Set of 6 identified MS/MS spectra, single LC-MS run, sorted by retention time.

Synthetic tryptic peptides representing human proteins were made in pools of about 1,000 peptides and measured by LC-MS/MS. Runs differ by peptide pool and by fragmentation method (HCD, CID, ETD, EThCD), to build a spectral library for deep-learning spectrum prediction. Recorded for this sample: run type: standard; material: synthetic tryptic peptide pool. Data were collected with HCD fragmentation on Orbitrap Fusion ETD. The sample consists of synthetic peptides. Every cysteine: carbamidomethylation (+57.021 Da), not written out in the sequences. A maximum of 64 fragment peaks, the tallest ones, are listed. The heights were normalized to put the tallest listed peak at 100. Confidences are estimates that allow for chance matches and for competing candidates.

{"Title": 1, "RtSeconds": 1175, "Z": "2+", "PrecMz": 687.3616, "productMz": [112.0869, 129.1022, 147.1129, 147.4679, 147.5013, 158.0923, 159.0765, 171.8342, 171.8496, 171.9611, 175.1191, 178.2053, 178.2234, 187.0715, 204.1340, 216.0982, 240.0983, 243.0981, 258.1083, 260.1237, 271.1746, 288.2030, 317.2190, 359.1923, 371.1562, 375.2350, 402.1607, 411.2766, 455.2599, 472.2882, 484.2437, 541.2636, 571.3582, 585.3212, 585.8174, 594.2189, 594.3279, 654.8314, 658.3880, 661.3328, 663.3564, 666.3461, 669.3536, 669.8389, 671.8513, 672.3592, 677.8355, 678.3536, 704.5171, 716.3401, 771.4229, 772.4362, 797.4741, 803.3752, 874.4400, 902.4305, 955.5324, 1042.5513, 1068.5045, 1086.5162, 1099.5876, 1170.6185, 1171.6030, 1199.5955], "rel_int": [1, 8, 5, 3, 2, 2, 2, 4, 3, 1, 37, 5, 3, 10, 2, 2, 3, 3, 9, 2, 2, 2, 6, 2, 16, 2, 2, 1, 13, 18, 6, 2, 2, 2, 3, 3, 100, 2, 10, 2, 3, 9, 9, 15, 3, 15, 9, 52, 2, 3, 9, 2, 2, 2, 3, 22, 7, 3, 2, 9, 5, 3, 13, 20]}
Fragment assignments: y12 2+ at 594.3279; precursor-H2O 2+ at 678.3536; y1 at 175.1191; b10 at 902.4305; b13 at 1199.5955; y4 at 472.2882; y4-NH3 at 455.2599; a13 at 1171.6030; b2 at 187.0715; y6 at 658.3880; b3 at 258.1083; b12 at 1086.5162; y9-NH3 at 955.5324; y11-NH3 at 1099.5876; a10 at 874.4400; y12-NH3 2+ at 585.8174; y12-NH3 at 1170.6185; b3-H2O at 240.0983; y12-H2O 2+ at 585.3212; y2 at 288.2030; a2 at 159.0765; b12-H2O at 1068.5045; b5 at 402.1607; y5 at 571.3582; y2-NH3 at 271.1746; y3 at 375.2350; int(AGS) at 216.0982; y1-NH3 at 158.0923; imm R-NH3 at 112.0869
Rank 1: GEAGSSARSVPSIR
Chance of being right: 99%
Not ruled out: n/a
Monoisotopic mass: 1372.7059 Da
Observed mass: 1372.709 Da

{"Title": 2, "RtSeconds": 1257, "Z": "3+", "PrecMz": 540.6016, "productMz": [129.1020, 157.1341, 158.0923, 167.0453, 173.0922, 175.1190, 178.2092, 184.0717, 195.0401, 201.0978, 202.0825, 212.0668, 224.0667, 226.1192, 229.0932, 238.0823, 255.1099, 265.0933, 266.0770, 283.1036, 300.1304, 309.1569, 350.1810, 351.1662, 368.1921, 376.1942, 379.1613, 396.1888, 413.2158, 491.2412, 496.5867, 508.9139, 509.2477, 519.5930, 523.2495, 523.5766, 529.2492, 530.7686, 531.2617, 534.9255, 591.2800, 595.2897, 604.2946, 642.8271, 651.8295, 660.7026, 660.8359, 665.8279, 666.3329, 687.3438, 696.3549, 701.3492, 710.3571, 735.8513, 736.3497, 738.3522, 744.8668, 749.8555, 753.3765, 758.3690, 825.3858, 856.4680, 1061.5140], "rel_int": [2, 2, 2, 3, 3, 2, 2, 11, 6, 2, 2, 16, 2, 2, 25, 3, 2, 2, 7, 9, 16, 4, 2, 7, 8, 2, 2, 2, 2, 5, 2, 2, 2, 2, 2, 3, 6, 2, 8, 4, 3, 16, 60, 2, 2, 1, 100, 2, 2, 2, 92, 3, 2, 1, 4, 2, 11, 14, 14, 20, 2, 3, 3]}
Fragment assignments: y11 2+ at 660.8359; y12 2+ at 696.3549; y10 2+ at 604.2946; b2 at 229.0932; b3 at 300.1304; y10-H2O 2+ at 595.2897; b2-NH3 at 212.0668; y13 2+ at 753.3765; int(NS-H2O) at 184.0717; y13-NH3 2+ at 744.8668; b3-NH3 at 283.1036; y9-NH3 2+ at 531.2617; precursor-NH3 3+ at 534.9255; y5 at 591.2800; y9-NH3 at 1061.5140; a2 at 201.0978; y1 at 175.1190; y11-H2O 2+ at 651.8295; y7 at 825.3858; y9-H2O 2+ at 530.7686; y3 at 376.1942; y12-H2O 2+ at 687.3438; y1-NH3 at 158.0923; b4 at 413.2158; b4-NH3 at 396.1888; y6 at 738.3522; int(NS) at 202.0825
Rank 1: NNAIEPRSFSQNSR
Chance of being right: 99%
Not ruled out: n/a
Monoisotopic mass: 1618.7812 Da
Observed mass: 1618.783 Da

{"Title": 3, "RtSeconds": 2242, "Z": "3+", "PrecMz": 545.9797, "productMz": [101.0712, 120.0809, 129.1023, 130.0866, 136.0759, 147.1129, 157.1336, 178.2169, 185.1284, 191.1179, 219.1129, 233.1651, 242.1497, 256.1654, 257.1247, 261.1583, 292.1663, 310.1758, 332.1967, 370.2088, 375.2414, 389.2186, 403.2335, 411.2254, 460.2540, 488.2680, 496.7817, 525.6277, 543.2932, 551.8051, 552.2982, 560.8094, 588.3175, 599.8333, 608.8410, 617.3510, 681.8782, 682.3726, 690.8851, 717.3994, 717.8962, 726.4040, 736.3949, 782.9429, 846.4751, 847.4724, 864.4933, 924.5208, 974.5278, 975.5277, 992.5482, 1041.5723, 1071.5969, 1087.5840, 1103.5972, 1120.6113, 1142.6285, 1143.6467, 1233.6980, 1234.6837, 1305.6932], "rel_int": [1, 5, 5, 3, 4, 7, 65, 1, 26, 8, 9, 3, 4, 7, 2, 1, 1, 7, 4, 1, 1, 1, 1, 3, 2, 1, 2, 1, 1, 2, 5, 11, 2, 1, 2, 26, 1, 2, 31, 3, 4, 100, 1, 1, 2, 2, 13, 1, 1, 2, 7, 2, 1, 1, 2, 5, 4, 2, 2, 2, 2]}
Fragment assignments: y12 2+ at 726.4040; a2 at 157.1336; y11 2+ at 690.8851; y10 2+ at 617.3510; b2 at 185.1284; y7 at 864.4933; y9 2+ at 560.8094; int(AF) at 219.1129; int(AF-CO) at 191.1179; y1 at 147.1129; y8 at 992.5482; b3 at 256.1654; y2 at 310.1758; imm F at 120.0809; y1-H2O at 129.1023; y9 at 1120.6113; y9-NH3 2+ at 552.2982; y12-NH3 2+ at 717.8962; imm Y at 136.0759; int(IAF) at 332.1967; int(LQ) at 242.1497; y1-NH3 at 130.0866; y12-H2O 2+ at 717.3994; int(FL-CO) at 233.1651; y3 at 411.2254; y10 at 1233.6980; y9-H2O 2+ at 551.8051; y10 isotope at 1234.6837; y11-NH3 2+ at 682.3726; y8 2+ at 496.7817; int(QQ) at 257.1247; y8-NH3 at 975.5277; y7-NH3 at 847.4724; int(AFLQ) at 460.2540; y7-H2O at 846.4751; y10-NH3 2+ at 608.8410; int(FL) at 261.1583; imm Q at 101.0712; int(LQQ) at 370.2088; int(FLQ) at 389.2186; b4 at 403.2335; y8-NH3 2+ at 488.2680; y13 2+ at 782.9429; a4 at 375.2414; y2-H2O at 292.1663; y11-H2O 2+ at 681.8782
Rank 1: AIAFLQQPRSLTYK
Chance of being right: 99%
Not ruled out: n/a
Monoisotopic mass: 1634.9144 Da
Observed mass: 1634.917 Da

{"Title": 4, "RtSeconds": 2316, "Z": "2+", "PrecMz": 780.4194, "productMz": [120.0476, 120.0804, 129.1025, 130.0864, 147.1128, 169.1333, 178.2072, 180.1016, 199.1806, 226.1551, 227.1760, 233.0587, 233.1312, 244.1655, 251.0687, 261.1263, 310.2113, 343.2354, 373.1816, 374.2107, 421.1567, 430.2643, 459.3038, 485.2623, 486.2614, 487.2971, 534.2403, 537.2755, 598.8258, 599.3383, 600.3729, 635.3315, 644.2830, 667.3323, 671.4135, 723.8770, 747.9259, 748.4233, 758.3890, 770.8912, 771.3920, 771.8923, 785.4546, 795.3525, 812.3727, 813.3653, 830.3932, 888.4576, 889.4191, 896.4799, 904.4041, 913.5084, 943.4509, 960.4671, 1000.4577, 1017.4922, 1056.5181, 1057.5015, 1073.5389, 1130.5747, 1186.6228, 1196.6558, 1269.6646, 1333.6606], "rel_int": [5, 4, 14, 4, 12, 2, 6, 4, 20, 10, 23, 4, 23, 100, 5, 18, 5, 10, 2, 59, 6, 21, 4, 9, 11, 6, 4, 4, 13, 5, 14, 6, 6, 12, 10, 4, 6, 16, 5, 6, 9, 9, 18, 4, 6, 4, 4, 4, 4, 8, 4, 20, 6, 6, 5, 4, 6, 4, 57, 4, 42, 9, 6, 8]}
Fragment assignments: y2 at 244.1655; b3 at 374.2107; y10 at 1073.5389; y11 at 1186.6228; int(LM(+15.99)-CO) at 233.1312; b2 at 227.1760; y4 at 430.2643; y9 at 913.5084; a2 at 199.1806; int(LM(+15.99)) at 261.1263; y8 at 785.4546; precursor-CH4SO 2+ at 748.4233; y1-H2O at 129.1025; y6 at 600.3729; y1 at 147.1128; y12 2+ at 667.3323; y2-H2O at 226.1551; y7 at 671.4135; y3 at 343.2354; y9-NH3 at 896.4799; y12 at 1333.6606; y12-CH4SO 2+ at 635.3315; y12-CH4SO at 1269.6646; int(M(+15.99)IC) at 421.1567; b8-NH3 at 943.4509; y10-NH3 at 1056.5181; b4 at 487.2971; b8 at 960.4671; b9-NH3 at 1000.4577; b3-CH4SO at 310.2113; int(LM(+15.99)IC) at 534.2403; y10 2+ at 537.2755; y13 2+ at 723.8770; b10 at 1130.5747; a4 at 459.3038; b9 at 1017.4922; y1-NH3 at 130.0864; b7 at 889.4191
Rank 1: LLM(+15.99)ICQNAGISVPK
Chance of being right: 99%
Not ruled out: n/a
Monoisotopic mass: 1558.8211 Da
Observed mass: 1558.824 Da

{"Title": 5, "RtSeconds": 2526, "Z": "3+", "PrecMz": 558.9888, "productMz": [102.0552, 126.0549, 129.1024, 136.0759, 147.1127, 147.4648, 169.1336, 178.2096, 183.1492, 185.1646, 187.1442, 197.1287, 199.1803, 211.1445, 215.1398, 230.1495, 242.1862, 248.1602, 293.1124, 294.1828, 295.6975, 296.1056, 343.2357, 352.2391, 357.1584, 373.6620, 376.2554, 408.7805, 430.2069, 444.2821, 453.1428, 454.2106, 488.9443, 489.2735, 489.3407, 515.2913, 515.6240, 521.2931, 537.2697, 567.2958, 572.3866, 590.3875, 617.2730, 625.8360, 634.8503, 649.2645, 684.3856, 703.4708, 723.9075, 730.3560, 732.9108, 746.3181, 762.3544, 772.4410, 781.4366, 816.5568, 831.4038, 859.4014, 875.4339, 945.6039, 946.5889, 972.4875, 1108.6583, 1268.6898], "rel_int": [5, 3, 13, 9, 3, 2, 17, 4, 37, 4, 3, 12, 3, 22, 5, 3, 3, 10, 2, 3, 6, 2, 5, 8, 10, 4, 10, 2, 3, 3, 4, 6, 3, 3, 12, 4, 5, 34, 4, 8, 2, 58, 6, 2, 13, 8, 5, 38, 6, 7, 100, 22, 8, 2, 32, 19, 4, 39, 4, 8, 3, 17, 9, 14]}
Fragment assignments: y12 2+ at 732.9108; y5 at 590.3875; b7 at 859.4014; y6 at 703.4708; a2 at 183.1492; y13 3+ at 521.2931; y13 2+ at 781.4366; b2 at 211.1445; int(PPVCYE) at 746.3181; y7 at 816.5568; b8 at 972.4875; int(PV-CO) at 169.1336; y10 at 1268.6898; y1-H2O at 129.1024; y10 2+ at 634.8503; y4 at 489.3407; int(PV) at 197.1287; int(PVC) at 357.1584; y2 at 248.1602; y3 at 376.2554; imm Y at 136.0759; y9 at 1108.6583; y8 at 945.6039; int(PVCYEI) at 762.3544; y6 2+ at 352.2391; int(PVCYE) at 649.2645; b5 at 567.2958; b6 at 730.3560; y12-H2O 2+ at 723.9075; int(PPVC) at 454.2106; int(PPVCY) at 617.2730; y5 2+ at 295.6975; imm E at 102.0552; y11 2+ at 684.3856; int(IT) at 215.1398; y6-H2O 2+ at 343.2357; int(CYE) at 453.1428; a7 at 831.4038; int(TLKT) at 444.2821; y1 at 147.1127; y12 3+ isotope at 489.2735; y12 3+ at 488.9443; int(LK) at 242.1862; int(IT-CO) at 187.1442; y2-H2O at 230.1495; int(PPV) at 294.1828; y7 2+ at 408.7805; int(YE) at 293.1124
Rank 1: LPPVCYEIITLKTK
Chance of being right: 99%
Not ruled out: n/a
Monoisotopic mass: 1673.9426 Da
Observed mass: 1673.945 Da

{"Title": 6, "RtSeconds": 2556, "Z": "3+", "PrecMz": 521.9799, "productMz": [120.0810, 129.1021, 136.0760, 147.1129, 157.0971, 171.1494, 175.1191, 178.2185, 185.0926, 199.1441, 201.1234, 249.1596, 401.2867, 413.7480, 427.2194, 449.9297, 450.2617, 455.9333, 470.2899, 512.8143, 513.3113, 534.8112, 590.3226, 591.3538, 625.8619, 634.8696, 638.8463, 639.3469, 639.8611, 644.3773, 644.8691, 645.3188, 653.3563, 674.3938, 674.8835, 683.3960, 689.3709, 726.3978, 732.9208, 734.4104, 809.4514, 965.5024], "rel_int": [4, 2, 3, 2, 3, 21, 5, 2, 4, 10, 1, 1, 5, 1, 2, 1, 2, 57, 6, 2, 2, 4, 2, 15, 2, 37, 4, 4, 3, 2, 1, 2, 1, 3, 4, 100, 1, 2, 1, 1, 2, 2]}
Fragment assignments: y12 2+ at 683.3960; y12 3+ at 455.9333; y11 2+ at 634.8696; a2 at 171.1494; y10 2+ at 591.3538; b2 at 199.1441; y8 2+ at 470.2899; y1 at 175.1191; y3 at 401.2867; y9 2+ at 534.8112; y12-NH3 2+ at 674.8835; int(PS) at 185.0926; y12-H2O 2+ at 674.3938; int(PS-CO) at 157.0971; y11-H2O 2+ at 625.8619; int(PSLE) at 427.2194; int(SL) at 201.1234; y7 2+ at 413.7480
Rank 1: VVPSLELGPRDLIR
Chance of being right: 99%
Not ruled out: n/a
Monoisotopic mass: 1562.9144 Da
Observed mass: 1562.918 Da